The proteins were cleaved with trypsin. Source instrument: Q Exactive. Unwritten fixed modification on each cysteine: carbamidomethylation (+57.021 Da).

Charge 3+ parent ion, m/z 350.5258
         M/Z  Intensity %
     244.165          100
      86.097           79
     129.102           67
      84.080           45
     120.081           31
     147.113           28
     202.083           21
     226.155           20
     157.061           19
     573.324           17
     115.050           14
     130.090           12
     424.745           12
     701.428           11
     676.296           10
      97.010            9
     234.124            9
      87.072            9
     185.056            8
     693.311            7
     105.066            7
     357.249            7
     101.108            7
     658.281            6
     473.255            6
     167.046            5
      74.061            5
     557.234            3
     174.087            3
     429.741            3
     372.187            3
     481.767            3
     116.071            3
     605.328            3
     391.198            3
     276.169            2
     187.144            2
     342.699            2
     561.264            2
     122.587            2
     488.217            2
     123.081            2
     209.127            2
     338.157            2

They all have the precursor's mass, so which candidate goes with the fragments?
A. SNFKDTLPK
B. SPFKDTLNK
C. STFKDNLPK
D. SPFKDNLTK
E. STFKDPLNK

A; SNFKDTLPK.

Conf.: 99%
Peaks accounted for: y1^2 (74.06); imm. K-NH3 (84.08); imm. L/I (86.10); imm. K (101.11); imm. F (120.08); y2^2 (122.59); y1-H2O (129.10); y1 (147.11); a2 (174.09); b2-NH3 (185.06); b2 (202.08); y2-H2O (226.16); y2 (244.17); int(FK) (276.17); b6-H2O^2 (338.16); y6-NH3^2 (342.70); y3 (357.25); int(FKD) (391.20); y7^2 (424.75); y8-NH3^2 (473.26); y8^2 (481.77); y5 (573.32); b6-NH3 (676.30); b6 (693.31); y6 (701.43)